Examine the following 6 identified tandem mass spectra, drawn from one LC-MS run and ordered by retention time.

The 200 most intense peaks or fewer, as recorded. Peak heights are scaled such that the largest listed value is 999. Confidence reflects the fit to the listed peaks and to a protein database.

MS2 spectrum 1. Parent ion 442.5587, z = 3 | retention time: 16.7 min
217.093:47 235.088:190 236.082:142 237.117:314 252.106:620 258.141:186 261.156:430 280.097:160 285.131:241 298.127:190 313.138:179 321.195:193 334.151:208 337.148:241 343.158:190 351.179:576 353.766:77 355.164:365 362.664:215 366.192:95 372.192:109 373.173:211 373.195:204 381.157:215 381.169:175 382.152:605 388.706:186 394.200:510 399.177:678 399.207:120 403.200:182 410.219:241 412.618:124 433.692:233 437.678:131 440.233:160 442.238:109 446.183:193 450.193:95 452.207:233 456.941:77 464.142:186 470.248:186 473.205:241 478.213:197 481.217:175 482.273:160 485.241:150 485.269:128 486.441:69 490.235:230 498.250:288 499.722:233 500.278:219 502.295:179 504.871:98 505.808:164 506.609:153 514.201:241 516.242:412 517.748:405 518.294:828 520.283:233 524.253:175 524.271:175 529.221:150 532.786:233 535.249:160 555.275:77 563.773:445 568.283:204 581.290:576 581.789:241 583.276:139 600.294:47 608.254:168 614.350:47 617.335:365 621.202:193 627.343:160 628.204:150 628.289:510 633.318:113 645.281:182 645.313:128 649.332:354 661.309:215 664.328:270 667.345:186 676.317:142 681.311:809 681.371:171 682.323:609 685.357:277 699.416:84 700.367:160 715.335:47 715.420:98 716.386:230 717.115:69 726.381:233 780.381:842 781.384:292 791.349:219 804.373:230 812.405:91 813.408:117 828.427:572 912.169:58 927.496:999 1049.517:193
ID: FNHVFYKENK (confident, 99%)
Theoretical neutral mass: 1324.6564 Da
Matched intensity: 32%
Ions assigned: 261.156 y2, 351.179 NHV internal, 372.192 y3-18, 373.173 y3-17, 381.169 b3-18, 382.152 b3-17, 399.177 b3, 481.217 b4-17, 498.250 b4, 500.278 y4-18, 518.294 y4, 524.253 b8-18^2+, 524.271 y8-17^2+, 532.786 y8^2+, 535.249 YKEN internal, 581.290 y9-17^2+, 581.789 y9-17^2+ iso1, 628.289 b5-17, 645.313 b5, 664.328 y5-17, 681.371 y5, 791.349 b6-17, 828.427 y6, 927.496 y7

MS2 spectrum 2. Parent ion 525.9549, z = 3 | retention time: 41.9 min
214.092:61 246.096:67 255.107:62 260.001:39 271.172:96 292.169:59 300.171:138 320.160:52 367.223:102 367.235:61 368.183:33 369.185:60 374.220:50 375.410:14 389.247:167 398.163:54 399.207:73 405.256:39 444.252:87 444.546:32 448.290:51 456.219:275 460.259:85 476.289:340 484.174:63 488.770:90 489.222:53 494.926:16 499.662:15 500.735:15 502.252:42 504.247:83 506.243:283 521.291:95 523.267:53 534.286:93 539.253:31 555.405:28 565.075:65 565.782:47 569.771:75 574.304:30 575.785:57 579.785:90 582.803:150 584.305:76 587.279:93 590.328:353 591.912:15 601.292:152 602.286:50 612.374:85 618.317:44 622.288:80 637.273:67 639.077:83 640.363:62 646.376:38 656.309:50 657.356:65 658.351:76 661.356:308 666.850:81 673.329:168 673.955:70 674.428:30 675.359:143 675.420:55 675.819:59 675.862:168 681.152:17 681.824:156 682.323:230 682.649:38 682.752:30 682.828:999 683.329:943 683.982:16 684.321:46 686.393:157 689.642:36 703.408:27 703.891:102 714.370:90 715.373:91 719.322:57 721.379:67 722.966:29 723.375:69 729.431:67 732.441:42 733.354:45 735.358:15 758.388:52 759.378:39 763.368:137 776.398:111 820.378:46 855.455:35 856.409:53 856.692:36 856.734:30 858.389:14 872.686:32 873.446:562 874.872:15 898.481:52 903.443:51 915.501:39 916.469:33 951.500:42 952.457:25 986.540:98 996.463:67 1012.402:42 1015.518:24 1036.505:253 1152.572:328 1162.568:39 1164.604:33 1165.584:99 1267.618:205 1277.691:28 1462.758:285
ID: LNAIKYPDANSTLR (confident, 99%)
Theoretical neutral mass: 1574.8417 Da
Matched intensity: 28%
Taxon: Flavobacterium johnsoniae
Ions assigned: 271.172 a3, 389.247 y3, 476.289 y4, 504.247 KYPD internal, 574.304 y10-17^2+, 582.803 y10^2+, 590.328 y5, 661.356 y6, 675.420 a6, 686.393 b6-17, 703.408 b6, 723.375 y13-17^2+, 758.388 y7-18, 759.378 y7-17, 776.398 y7, 856.409 y8-17, 873.446 y8, 898.481 b8-17, 915.501 b8, 986.540 b9, 1036.505 y9, 1164.604 y10, 1277.691 y11, 1462.758 y13

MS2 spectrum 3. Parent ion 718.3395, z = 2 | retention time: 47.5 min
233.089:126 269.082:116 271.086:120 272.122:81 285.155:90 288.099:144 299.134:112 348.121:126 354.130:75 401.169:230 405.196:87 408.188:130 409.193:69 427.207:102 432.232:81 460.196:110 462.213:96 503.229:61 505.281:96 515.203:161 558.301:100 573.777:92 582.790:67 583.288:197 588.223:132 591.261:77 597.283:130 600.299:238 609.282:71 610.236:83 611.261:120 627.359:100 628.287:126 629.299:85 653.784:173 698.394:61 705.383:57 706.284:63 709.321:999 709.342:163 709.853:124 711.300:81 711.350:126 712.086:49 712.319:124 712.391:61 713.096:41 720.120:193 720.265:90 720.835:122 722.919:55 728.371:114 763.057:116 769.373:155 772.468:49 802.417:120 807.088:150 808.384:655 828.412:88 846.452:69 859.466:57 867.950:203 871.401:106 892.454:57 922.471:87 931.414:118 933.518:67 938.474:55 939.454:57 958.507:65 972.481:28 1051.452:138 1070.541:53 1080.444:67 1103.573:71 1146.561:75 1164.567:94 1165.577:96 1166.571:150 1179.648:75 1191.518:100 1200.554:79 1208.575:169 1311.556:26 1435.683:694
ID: DLDGNLVTNESMK (probable, 90%)
Theoretical neutral mass: 1434.6661 Da
Matched intensity: 28%
Taxon: Flavobacterium johnsoniae
Ions assigned: 285.155 GNL internal, 348.121 ESM internal, 401.169 b4, 515.203 b5, 600.299 a6, 611.261 b6-17, 628.287 b6, 709.321 y6, 709.342 parent-18^2+, 808.384 y7, 828.412 b8

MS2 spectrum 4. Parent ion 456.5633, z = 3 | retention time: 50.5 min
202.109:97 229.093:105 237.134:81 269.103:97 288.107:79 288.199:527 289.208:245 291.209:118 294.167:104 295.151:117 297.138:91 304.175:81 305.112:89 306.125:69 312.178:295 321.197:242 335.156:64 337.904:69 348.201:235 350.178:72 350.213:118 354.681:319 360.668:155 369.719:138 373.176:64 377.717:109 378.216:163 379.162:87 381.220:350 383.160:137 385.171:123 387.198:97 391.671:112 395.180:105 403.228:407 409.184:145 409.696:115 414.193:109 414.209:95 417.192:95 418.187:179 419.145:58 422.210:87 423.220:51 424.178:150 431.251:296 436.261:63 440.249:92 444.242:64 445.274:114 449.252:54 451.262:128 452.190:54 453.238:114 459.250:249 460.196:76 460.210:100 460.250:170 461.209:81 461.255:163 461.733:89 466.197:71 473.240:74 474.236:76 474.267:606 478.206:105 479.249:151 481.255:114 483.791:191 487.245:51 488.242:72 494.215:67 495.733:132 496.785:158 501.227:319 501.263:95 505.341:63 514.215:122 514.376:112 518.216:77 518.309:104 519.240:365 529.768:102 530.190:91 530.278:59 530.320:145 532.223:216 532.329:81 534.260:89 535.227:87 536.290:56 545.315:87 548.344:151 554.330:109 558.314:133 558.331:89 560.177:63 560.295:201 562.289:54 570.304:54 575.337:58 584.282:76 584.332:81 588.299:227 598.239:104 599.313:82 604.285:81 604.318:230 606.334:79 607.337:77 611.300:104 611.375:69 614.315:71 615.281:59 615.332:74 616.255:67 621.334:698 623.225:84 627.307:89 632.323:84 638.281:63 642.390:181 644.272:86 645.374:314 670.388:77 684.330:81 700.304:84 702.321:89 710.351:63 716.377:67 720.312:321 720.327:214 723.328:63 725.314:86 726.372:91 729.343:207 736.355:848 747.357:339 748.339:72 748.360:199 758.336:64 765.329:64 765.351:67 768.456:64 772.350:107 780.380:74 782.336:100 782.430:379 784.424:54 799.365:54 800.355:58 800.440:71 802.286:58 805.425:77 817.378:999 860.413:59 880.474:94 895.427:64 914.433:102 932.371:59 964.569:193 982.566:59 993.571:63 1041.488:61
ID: SKSESLDFADLR (confident, 99%)
Theoretical neutral mass: 1366.6729 Da
Matched intensity: 21%
Ions assigned: 288.199 y2, 403.228 y3, 414.193 b4-18, 474.267 y4, 501.227 b5-18, 519.240 b5, 614.315 b6-18, 621.334 y5, 632.323 b6, 729.343 b7-18, 736.355 y6, 747.357 b7, 748.360 b7 iso1
Looks chimeric with: ELVHLAHPLPC(cam)TFHR (4+), giving 312.178 y2, 560.295 y4, 720.327 y5, 800.440 b7, 817.378 y6

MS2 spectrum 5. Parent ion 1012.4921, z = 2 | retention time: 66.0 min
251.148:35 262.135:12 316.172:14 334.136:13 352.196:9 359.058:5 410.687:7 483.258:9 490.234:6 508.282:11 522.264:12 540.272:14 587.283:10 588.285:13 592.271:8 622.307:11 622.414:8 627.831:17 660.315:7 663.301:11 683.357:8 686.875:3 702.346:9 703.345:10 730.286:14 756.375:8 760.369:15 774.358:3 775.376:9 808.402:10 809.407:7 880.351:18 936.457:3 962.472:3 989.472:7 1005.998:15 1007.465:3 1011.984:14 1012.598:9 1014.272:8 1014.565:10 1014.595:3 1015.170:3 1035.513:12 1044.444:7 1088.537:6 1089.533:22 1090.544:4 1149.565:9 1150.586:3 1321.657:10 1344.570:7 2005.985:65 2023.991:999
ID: HLTSTYATNVQWNVFDK (probable, 90%)
Theoretical neutral mass: 2022.9799 Da
Matched intensity: 12%
Taxon: Flavobacterium johnsoniae
Ions assigned: 251.148 b2, 262.135 y2, 352.196 b3, 508.282 y4, 522.264 b5-18, 540.272 b5, 622.307 y5, 703.345 b6, 774.358 b7, 808.402 y6, 809.407 y6 iso1, 936.457 y7, 989.472 b9, 1035.513 y8, 1088.537 b10, 1149.565 y9, 1321.657 y11

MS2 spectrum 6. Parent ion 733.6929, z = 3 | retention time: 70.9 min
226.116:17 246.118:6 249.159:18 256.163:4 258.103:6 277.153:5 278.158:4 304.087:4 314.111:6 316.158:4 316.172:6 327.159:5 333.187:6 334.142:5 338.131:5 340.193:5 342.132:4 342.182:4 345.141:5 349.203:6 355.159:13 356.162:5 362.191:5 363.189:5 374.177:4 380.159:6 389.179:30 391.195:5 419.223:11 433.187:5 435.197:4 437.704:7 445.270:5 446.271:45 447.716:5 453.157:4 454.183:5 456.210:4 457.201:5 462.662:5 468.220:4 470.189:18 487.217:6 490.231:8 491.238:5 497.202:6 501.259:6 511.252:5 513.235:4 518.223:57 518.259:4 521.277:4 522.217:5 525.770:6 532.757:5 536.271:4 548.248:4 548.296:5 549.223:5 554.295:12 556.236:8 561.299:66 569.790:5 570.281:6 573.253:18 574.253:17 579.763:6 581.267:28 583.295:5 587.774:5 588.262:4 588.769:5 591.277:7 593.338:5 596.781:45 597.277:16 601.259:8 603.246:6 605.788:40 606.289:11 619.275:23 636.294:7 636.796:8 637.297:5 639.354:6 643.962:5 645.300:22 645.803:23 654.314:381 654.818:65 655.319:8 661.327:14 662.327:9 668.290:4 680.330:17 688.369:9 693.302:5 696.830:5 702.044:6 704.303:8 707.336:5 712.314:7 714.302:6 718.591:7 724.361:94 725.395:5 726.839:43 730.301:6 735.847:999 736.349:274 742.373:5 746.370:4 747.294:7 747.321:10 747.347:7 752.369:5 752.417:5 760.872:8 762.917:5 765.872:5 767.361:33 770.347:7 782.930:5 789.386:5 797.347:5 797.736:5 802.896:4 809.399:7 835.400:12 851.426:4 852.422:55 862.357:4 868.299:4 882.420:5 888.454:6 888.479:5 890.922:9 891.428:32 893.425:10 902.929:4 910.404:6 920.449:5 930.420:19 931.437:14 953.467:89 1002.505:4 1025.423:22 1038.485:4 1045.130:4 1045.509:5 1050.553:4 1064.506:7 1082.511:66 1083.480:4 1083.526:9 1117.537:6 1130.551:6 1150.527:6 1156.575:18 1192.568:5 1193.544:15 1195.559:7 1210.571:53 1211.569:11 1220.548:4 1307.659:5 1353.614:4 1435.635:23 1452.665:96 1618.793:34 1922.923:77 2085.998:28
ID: LYAAYPDKFSIYSVSMDTK (probable, 90%)
Theoretical neutral mass: 2198.0606 Da
Matched intensity: 12%
Taxon: Flavobacterium johnsoniae
Ions assigned: 249.159 a2, 277.153 b2, 363.189 y3, 419.223 b4, 457.201 y8-17^2+, 569.790 b10-18^2+, 570.281 b10-17^2+, 581.267 y5, 661.327 b6-18, 662.327 b6-18 iso1, 680.330 y6, 752.369 y13-17^2+, 760.872 y13^2+, 767.361 y7, 809.399 y14^2+, 882.420 y15-17^2+, 890.922 y15^2+, 930.420 y8, 953.467 y17-17^2+, 1130.551 y10, 1156.575 b10, 1618.793 b14, 1922.923 y17, 2085.998 y18

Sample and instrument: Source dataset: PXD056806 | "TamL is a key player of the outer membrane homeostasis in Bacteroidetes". The sample is from Flavobacterium johnsoniae. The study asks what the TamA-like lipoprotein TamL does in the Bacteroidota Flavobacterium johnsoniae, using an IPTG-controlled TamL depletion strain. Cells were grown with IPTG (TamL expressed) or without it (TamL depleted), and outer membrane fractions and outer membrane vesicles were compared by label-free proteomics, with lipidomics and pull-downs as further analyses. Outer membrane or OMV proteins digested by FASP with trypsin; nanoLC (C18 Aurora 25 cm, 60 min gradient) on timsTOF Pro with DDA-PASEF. Sample conditions: medium: CYE medium. The digest was prepared with trypsin. Note that the instrument was timsTOF Pro.